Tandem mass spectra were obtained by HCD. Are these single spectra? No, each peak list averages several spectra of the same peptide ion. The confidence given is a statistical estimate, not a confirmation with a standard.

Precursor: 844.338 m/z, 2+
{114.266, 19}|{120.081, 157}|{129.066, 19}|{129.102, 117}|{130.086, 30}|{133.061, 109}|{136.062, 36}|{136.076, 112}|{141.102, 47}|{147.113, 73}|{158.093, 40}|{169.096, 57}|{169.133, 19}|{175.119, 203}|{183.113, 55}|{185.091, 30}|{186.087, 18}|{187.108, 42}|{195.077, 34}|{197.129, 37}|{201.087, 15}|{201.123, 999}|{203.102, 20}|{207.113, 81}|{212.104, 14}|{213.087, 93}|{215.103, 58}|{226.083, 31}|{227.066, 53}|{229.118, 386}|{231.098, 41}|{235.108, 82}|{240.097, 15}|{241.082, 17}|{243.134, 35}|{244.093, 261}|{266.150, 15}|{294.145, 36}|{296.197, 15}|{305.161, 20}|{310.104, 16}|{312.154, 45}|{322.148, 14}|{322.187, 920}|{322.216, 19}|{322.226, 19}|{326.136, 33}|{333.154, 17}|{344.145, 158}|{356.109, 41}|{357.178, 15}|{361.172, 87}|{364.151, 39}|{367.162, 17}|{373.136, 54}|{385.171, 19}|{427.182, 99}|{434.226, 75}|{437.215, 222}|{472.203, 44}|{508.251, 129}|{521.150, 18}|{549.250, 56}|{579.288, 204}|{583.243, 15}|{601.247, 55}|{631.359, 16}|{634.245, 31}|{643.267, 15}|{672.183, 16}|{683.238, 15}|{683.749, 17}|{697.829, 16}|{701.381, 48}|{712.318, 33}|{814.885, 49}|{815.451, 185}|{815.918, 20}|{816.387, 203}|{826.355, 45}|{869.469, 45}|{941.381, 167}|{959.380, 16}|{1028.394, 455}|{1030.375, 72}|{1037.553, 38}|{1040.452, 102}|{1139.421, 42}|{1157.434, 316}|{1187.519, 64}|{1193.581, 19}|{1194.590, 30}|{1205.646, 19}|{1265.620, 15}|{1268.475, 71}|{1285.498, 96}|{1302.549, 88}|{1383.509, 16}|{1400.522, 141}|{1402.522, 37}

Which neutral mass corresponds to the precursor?
1686.661 Da [(m/z − 1.00728) × 2].

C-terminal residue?
Arginine (R)

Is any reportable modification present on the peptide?
Yes. To be listed: carbamidomethylation on C6.

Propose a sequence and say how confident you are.
DLDQEC(cam)GSTCAADFR
Probability correct: 99%
Also possible: none found

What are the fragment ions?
{"y1": 175.119, "y2": 322.187, "y3": 437.215, "y4": 508.251, "y5": 579.288, "b2": 229.118, "b3": 344.145, "b4": 472.203, "b5": 601.247, "y1-NH3": 158.093, "y2-NH3": 305.161, "y8-NH3++": 427.182, "b3-H2O": 326.136, "a2": 201.123, "internal DQ": 244.093, "internal LDQ": 357.178, "internal DQE": 373.136, "F immonium": 120.081}

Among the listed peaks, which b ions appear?
b2, b3, b4 and b5.

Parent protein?
Selenocysteine-specific elongation factor (selB, P14081), residues 559 to 573.

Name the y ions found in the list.
y1, y2, y3, y4 and y5.

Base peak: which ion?
The m/z 201.123 peak is a2, meaning the first 2 residues (DL), charge 1+, minus CO.